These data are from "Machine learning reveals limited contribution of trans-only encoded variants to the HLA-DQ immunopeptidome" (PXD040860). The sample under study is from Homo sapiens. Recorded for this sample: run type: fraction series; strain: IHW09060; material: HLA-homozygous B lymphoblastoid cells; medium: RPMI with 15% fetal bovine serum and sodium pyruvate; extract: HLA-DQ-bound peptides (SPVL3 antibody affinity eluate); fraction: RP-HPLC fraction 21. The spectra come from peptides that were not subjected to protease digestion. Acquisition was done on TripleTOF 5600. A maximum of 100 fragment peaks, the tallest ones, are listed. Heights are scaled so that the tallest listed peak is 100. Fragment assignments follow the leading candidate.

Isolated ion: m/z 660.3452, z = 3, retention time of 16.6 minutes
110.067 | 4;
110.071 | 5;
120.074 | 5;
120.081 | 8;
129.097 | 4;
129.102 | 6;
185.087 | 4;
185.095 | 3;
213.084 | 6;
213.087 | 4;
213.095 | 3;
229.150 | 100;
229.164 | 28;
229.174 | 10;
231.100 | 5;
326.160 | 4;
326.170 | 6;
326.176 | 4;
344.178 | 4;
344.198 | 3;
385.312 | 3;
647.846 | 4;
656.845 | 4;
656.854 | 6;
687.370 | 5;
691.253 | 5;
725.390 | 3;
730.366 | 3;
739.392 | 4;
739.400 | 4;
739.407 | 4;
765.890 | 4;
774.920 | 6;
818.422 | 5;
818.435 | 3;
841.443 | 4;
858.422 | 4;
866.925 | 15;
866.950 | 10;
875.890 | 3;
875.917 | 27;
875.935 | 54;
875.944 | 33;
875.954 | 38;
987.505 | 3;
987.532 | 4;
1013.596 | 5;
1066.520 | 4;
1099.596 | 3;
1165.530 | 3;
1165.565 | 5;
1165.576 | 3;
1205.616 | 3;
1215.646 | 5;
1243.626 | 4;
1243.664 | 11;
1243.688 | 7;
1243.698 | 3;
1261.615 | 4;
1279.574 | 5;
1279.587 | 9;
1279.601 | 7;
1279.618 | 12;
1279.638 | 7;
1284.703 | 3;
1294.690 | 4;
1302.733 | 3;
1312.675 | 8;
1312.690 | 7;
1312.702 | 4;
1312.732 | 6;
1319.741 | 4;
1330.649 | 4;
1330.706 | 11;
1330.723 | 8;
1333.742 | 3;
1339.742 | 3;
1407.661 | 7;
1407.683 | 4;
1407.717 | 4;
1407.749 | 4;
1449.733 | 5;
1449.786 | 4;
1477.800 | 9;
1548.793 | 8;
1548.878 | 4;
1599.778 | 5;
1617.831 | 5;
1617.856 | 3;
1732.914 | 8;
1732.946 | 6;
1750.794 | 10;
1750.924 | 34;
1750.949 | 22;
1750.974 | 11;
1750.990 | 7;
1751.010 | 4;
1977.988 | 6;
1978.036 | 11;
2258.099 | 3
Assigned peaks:
229.150 y2
875.935 b16 2+
1750.924 b16
866.925 b16-H2O 2+
1243.664 b11
1330.706 b12
1477.800 b13
120.081 immonium F
1548.793 b14
1732.914 b16-H2O
1312.690 b12-H2O
774.920 b14 2+
326.170 b3-H2O
818.422 b15 2+
231.100 b2
1617.831 b15-H2O
1013.596 b9
1449.786 a13
344.178 b3
647.846 y12 2+
213.087 b2-H2O
765.890 b14-H2O 2+
656.845 b12-H2O 2+
326.176 y3-H2O
739.392 b13 2+
730.366 b13-H2O 2+
Top candidate: ETIKNVRTATESFASDPI
Certainty: 0.99
Molecular formula: C85H139N23O31
Theoretical neutral mass: 1978.0007 Da
Mass error: +6.6 ppm
Intensity explained: 40%
Bond coverage: 10 of 17
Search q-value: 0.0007
Protein's organism: Homo sapiens
Precursor neutral mass: 1978.014 Da